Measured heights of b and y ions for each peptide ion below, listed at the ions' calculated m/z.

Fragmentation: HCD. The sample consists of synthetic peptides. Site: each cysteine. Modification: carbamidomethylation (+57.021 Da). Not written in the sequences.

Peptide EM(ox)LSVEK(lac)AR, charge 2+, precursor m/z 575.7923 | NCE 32
BEGIN PEAKS
175.119	0.10 [y1];
246.156	0.05 [y2];
277.085	0.12 [b2];
288.161	0.01 [y4^2+];
337.695	0.01 [y5^2+];
390.169	0.03 [b3];
437.753	0.01 [y7^2+];
446.272	0.08 [y3];
453.218	0.01 [b7^2+];
511.271	0.02 [y8^2+];
575.315	1.00 [y4];
674.383	0.18 [y5];
761.415	0.38 [y6];
874.499	0.25 [y7];
1021.535	0.01 [y8]
END PEAKS

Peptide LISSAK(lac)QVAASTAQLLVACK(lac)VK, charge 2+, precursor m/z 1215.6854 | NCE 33
BEGIN PEAKS
147.113	0.25 [y1];
227.175	0.50 [b2];
246.181	0.19 [y2];
314.207	0.54 [b3];
446.297	1.00 [y3];
472.277	0.62 [b5];
672.393	0.54 [b6];
800.451	0.52 [b7];
899.520	0.55 [b8]
END PEAKS

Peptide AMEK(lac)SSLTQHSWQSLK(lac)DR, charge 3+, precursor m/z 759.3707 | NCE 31
BEGIN PEAKS
175.119	0.34 [y1];
203.085	0.67 [b2];
290.146	0.09 [y2];
310.141	0.01 [b5^2+];
332.127	0.12 [b3];
410.199	0.02 [b7^2+];
490.262	0.13 [y3];
502.762	0.01 [y7^2+];
532.244	0.10 [b4];
593.282	0.01 [b10^2+];
603.346	0.07 [y4];
614.807	0.19 [y9^2+];
678.836	0.06 [y10^2+];
690.378	0.33 [y5];
706.308	0.01 [b6];
729.360	0.29 [y11^2+];
785.902	0.09 [y12^2+];
818.437	0.23 [y6];
819.392	0.02 [b7];
829.418	0.47 [y13^2+];
837.383	0.02 [b14^2+];
872.934	1.00 [y14^2+];
893.925	0.01 [b15^2+];
972.992	0.34 [y15^2+];
993.983	0.03 [b16^2+];
1004.516	0.20 [y7];
1037.514	0.41 [y16^2+];
1048.498	0.20 [b9];
1051.497	0.01 [b17^2+];
1091.548	0.34 [y8];
1103.034	0.05 [y17^2+];
1228.607	0.31 [y9];
1356.666	0.14 [y10];
1457.713	0.09 [y11];
1570.797	0.01 [y12];
1586.727	0.01 [b13]
END PEAKS

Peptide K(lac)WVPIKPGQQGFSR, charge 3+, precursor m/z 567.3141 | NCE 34
BEGIN PEAKS
175.119	0.06 [y1];
262.151	0.02 [y2];
387.203	0.27 [b2];
438.720	0.12 [y8^2+];
466.241	0.04 [y4];
486.271	0.12 [b3];
502.767	0.30 [y9^2+];
559.309	0.02 [y10^2+];
594.299	0.03 [y5];
607.836	0.37 [y11^2+];
657.370	0.16 [y12^2+];
722.358	0.02 [y6];
750.410	0.01 [y13^2+];
779.379	0.08 [y7];
876.432	1.00 [y8];
1004.527	0.13 [y9];
1117.611	0.05 [y10];
1214.664	0.06 [y11]
END PEAKS

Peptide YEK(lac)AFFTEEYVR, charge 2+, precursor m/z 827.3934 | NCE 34
BEGIN PEAKS
175.119	0.27 [y1];
274.187	0.06 [y2];
293.113	0.18 [b2];
437.251	0.16 [y3];
493.229	0.53 [b3];
564.266	0.10 [b4];
566.293	0.18 [y4];
695.336	0.17 [y5];
711.335	0.02 [b5];
796.384	0.43 [y6];
943.452	0.73 [y7];
1090.520	1.00 [y8];
1161.557	0.93 [y9];
1361.674	0.34 [y10];
1490.716	0.04 [y11]
END PEAKS

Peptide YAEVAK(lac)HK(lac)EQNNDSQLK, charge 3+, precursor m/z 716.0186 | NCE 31
BEGIN PEAKS
147.113	0.43 [y1];
235.108	1.00 [b2];
260.197	0.24 [y2];
364.150	0.40 [b3];
388.255	0.05 [y3];
436.219	0.02 [b7^2+];
475.287	0.23 [y4];
538.254	0.01 [y9^2+];
590.314	0.08 [y5];
704.357	0.09 [y6];
706.842	0.35 [y11^2+];
806.900	0.03 [y12^2+];
818.400	0.12 [y7];
842.418	0.66 [y13^2+];
891.953	0.13 [y14^2+];
946.459	0.12 [y8];
956.474	0.45 [y15^2+];
991.993	0.28 [y16^2+];
1000.471	0.02 [b16^2+];
1075.501	0.08 [y9];
1275.618	0.18 [y10];
1412.676	0.01 [y11]
END PEAKS

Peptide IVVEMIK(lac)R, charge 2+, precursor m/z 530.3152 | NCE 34
BEGIN PEAKS
175.119	0.21 [y1];
213.160	0.34 [b2];
312.228	0.03 [b3];
375.235	0.06 [y2];
488.319	0.12 [y3];
619.360	0.31 [y4];
748.402	0.48 [y5];
847.471	1.00 [y6];
946.539	0.12 [y7]
END PEAKS

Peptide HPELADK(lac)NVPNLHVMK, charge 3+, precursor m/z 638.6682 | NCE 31
BEGIN PEAKS
147.113	0.17 [y1];
235.119	0.23 [b2];
278.153	0.11 [y2];
332.158	0.01 [b6^2+];
364.162	0.03 [b3];
377.222	0.06 [y3];
419.734	0.30 [y7^2+];
432.217	0.08 [b7^2+];
469.268	0.03 [y8^2+];
477.246	0.13 [b4];
489.238	0.10 [b8^2+];
514.281	0.10 [y4];
538.772	0.09 [b9^2+];
548.283	0.13 [b5];
626.348	0.01 [y10^2+];
627.365	0.04 [y5];
663.310	0.13 [b6];
683.861	0.01 [y11^2+];
700.862	0.02 [b12^2+];
741.408	0.05 [y6];
769.392	0.01 [b13^2+];
775.922	0.01 [y13^2+];
818.926	0.01 [b14^2+];
838.460	1.00 [y7];
863.426	0.19 [b7];
888.969	0.02 [y15^2+];
937.529	0.06 [y8];
977.469	0.30 [b8];
1051.572	0.02 [y9];
1076.537	0.07 [b9];
1173.590	0.01 [b10];
1366.715	0.01 [y11];
1400.717	0.01 [b12]
END PEAKS